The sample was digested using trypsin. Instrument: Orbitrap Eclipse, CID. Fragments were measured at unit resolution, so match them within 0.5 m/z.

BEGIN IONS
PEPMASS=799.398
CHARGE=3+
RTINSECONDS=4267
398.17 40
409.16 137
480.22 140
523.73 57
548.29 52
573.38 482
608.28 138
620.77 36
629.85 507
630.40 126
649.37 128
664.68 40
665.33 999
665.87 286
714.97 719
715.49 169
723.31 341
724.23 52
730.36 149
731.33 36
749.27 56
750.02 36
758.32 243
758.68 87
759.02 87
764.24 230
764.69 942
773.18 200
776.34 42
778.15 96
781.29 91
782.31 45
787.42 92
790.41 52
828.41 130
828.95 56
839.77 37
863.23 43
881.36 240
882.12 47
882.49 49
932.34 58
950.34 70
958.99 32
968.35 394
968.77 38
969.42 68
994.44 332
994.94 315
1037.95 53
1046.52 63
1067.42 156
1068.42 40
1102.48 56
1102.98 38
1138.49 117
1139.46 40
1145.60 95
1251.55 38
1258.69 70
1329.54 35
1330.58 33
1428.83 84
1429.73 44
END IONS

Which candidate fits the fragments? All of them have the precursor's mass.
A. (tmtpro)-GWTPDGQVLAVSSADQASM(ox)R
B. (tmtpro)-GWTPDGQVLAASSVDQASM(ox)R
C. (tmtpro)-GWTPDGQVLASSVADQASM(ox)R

Pick A, (tmtpro)-GWTPDGQVLAVSSADQASM(ox)R.

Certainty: 0.99
Peak identities: 409.16 [y3 +SM(ox)R] | 480.22 [y4 +A] | 608.28 [y5 +Q] | 723.31 [y6 +D] | 881.36 [y8 +SA] | 968.35 [y9 +S] | 1067.42 [y10 +V] | 1138.49 [y11 +A] | 1251.55 [y12 +L] | 548.29 [b2 +(tmtpro)-GW] | 649.37 [b3 +T] | 1046.52 [b7] | 1145.60 [b8 +V] | 573.38 [b8(2+)] | 1258.69 [b9 +L] | 629.85 [b9(2+)] | 665.33 [b10(2+) +A] | 1428.83 [b11 +V] | 714.97 [b11(2+)] | 758.32 [b12(2+) +S] | 958.99 [b16(2+)] | 994.44 [b17(2+) +A] | 1037.95 [b18(2+) +S] | 776.34 [y7-H2O] | 950.34 [y9-H2O] | 828.41 [b14-H2O(2+)] | 1102.48 [b19-H2O(2+)] | 724.23 [y6 iso1] | 1068.42 [y10 iso1] | 1139.46 [y11 iso1] | 1429.73 [b11 iso1]